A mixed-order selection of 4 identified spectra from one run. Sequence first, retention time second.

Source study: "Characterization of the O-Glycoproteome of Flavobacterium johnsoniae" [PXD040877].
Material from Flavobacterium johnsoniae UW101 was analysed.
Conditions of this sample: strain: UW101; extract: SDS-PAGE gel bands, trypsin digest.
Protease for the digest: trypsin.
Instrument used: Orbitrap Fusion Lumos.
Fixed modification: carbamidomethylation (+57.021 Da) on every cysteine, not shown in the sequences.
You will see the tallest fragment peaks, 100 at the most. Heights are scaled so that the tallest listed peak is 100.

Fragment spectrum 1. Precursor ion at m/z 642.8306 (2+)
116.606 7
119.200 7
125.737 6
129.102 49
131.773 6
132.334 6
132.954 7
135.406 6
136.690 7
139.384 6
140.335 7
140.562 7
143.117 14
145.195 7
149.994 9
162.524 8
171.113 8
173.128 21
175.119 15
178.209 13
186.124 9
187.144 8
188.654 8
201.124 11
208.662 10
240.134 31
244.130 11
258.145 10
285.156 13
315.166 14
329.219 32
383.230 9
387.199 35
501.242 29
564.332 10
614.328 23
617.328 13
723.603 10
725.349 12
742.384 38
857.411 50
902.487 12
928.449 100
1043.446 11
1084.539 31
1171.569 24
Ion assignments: 175.119: y1; 387.199: y3; 501.242: y4; 614.328: y5; 742.384: y6; 857.411: y7; 928.449: y8; 1084.539: y10; 1171.569: y11; 201.124: b2; 258.145: b3; 240.134: b3-H2O; 173.128: a2; 143.117: internal VA-CO; 171.113: internal VA; 244.130: internal SGV; 315.166: internal SGVA
Suggested sequence: LSGVADQLNPDR (firm, 99%)
RT: 27.8 min

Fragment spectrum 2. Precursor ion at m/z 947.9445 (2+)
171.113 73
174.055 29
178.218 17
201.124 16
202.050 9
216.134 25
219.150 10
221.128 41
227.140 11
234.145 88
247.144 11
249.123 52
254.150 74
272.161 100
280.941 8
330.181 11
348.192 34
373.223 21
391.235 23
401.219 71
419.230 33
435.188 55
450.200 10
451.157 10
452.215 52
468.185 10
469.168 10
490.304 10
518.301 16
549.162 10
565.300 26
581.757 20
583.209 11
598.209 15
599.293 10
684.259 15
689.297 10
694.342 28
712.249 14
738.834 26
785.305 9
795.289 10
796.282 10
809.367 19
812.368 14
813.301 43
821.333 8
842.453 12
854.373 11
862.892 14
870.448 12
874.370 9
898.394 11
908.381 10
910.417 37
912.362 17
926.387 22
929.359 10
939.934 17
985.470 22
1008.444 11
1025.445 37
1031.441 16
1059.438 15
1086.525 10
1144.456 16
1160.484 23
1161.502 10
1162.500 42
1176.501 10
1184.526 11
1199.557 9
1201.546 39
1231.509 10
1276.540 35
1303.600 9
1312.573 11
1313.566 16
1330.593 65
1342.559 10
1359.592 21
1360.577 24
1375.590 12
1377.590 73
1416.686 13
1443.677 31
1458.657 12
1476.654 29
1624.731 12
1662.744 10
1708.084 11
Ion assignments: 234.145: y2; 452.215: y3; 565.300: y4; 694.342: y5; 809.367: y6; 910.417: y7; 1025.445: y8; 1162.500: y9; 581.757: y9 2+; 1276.540: y10; 1377.590: y11; 689.297: y11 2+; 1476.654: y12; 738.834: y12 2+; 812.368: y13 2+; 862.892: y14 2+; 171.113: b2; 272.161: b3; 419.230: b4; 518.301: b5; 870.448: b8; 985.470: b9; 1086.525: b10; 1201.546: b11; 1330.593: b12; 1443.677: b13; 216.134: y2-H2O; 435.188: y3-NH3; 1359.592: y11-H2O; 1360.577: y11-NH3; 1458.657: y12-H2O; 854.373: y14-NH3 2+; 254.150: b3-H2O; 401.219: b4-H2O; 1184.526: b11-NH3; 1312.573: b12-H2O; 1313.566: b12-NH3; 391.235: a4; 490.304: a5; 842.453: a8; 201.124: internal VT; 219.150: internal FV-CO; 221.128: internal TF-CO; 247.144: internal FV; 249.123: internal TF; 330.181: internal VTF-H2O; 348.192: internal VTF; 468.185: internal TNHD; 469.168: internal HDTD
Suggested sequence: AVTFVTNHDTDEIW[Dioxidation]SK (good, 90%)
RT: 32.6 min

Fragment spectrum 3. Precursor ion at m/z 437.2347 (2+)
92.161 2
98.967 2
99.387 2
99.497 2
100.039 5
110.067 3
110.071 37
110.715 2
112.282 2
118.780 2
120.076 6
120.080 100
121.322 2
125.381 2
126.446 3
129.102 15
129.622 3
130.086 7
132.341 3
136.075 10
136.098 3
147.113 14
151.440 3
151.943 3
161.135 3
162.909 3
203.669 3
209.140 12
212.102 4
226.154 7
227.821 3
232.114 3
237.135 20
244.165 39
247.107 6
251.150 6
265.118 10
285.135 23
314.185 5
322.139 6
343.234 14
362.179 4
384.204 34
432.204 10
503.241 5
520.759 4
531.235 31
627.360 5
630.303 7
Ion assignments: 147.113: y1; 244.165: y2; 343.234: y3; 627.360: y5; 314.185: y5 2+; 100.039: b1; 247.107: b2; 531.235: b4; 630.303: b5; 129.102: y1-H2O; 130.086: y1-NH3; 226.154: y2-H2O; 503.241: a4; 209.140: internal HV-CO; 237.135: internal HV; 285.135: internal FH; 384.204: internal FHV; 432.204: internal FFH; 110.071: Imm-H; 120.080: Imm-F
Suggested sequence: [Acetyl]-GFFHVPK (good, 85%); alternatively none of these (speculative, 15%)
RT: 34.8 min

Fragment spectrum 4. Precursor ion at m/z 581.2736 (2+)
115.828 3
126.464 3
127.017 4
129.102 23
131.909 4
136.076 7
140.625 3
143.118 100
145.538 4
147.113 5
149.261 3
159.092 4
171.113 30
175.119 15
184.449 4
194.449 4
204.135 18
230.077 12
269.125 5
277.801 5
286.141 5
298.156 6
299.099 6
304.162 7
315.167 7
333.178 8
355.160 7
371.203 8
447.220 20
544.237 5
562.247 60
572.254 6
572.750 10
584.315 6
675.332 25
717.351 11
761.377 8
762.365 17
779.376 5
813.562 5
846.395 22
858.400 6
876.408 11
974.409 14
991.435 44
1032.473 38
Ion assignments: 147.113: y1; 204.135: y2; 333.178: y3; 447.220: y4; 562.247: y5; 675.332: y6; 762.365: y7; 876.408: y8; 991.435: y9; 171.113: b2; 286.141: b3; 129.102: y1-H2O; 315.167: y3-H2O; 544.237: y5-H2O; 858.400: y8-H2O; 974.409: y9-NH3; 143.118: a2; 230.077: internal DN
Suggested sequence: GIDNSIN[Deamidated]NEGK (good, 95%)
RT: 21.5 min